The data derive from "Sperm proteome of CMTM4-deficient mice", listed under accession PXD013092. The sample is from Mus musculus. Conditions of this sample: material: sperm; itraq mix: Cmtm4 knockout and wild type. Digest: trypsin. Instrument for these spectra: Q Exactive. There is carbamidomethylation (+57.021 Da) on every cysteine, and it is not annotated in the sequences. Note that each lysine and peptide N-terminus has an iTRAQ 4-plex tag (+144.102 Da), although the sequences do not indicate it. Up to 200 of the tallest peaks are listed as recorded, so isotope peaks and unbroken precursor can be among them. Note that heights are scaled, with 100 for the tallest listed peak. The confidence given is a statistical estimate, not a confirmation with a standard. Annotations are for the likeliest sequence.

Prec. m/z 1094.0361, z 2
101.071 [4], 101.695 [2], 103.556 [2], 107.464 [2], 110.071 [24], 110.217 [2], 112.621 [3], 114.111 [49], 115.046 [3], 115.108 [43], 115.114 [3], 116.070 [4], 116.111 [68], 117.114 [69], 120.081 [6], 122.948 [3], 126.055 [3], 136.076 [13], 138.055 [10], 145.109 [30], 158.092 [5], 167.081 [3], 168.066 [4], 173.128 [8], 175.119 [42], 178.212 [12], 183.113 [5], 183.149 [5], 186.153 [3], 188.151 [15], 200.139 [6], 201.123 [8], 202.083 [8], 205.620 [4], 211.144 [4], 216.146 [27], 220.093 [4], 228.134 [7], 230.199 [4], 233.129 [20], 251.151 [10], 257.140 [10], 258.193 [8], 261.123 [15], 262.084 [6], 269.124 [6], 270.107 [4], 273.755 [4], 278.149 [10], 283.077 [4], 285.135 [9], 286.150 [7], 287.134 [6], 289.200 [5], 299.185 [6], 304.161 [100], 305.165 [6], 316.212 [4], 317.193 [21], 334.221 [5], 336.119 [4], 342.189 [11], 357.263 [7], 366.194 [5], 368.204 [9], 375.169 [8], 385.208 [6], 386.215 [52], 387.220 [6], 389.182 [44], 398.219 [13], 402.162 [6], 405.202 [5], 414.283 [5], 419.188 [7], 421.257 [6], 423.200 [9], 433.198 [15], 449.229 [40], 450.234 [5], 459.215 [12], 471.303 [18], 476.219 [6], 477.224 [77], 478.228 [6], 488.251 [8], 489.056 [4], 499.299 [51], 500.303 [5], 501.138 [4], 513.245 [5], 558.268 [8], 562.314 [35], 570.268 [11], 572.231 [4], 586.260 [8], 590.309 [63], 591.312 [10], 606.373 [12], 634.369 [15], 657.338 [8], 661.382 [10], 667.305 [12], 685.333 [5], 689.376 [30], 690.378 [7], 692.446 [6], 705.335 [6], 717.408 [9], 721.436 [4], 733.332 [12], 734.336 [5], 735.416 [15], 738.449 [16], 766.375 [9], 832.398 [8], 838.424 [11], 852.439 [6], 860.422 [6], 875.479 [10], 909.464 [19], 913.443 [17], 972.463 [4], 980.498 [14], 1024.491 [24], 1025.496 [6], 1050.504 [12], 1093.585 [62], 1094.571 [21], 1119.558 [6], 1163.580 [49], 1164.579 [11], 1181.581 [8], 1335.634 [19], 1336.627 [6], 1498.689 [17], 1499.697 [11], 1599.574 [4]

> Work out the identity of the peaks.
175.12 (y1 +R); 304.16 (y2 +E); 419.19 (y3 +D); 667.31 (y5 +TF); 766.38 (y6 +V); 913.44 (y7 +F); 1050.50 (y8 +H); 1163.58 (y9 +L); 1335.63 (y11 +GD); 1498.69 (y12 +Y); 216.15 (b1 +A); 317.19 (b2 +T); 477.22 (b3 +C); 590.31 (b4 +L); 689.38 (b5 +V); 852.44 (b6 +Y); 909.46 (b7 +G); 1024.49 (b8 +D); 158.09 (y1-NH3); 286.15 (y2-H2O); 287.13 (y2-NH3); 402.16 (y3-NH3); 299.19 (b2-H2O); 459.22 (b3-H2O); 1119.56 (b9-H2O); 188.15 (a1); 289.20 (a2); 449.23 (a3); 562.31 (a4); 661.38 (a5); 173.13 (internal-VT-CO); 183.11 (internal-VT-H2O); 201.12 (internal-VT); 251.15 (internal-LH); 257.14 (internal-HF-CO); 262.08 (internal-TC); 285.14 (internal-HF); 336.12 (internal-YGD); 375.17 (internal-TCL); 398.22 (internal-LHF); 423.20 (internal-GDLH); 513.25 (internal-DLHF); 110.07 (immonium H); 120.08 (immonium F); 136.08 (immonium Y); 145.11 (whole tag); 114.11 (reporter ion); 115.11 (reporter ion); 115.11 (reporter ion); 116.11 (reporter ion); 117.11 (reporter ion); 305.17 (y2 M+1); 450.23 (a3 M+1); 478.23 (b3 M+1); 591.31 (b4 M+1); 690.38 (b5 M+1); 1025.50 (b8 M+1); 1164.58 (y9 M+1); 1336.63 (y11 M+1); 1499.70 (y12 M+1)

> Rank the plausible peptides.
ATCLVYGDLHFVTFDER [0.99]

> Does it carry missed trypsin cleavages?
No.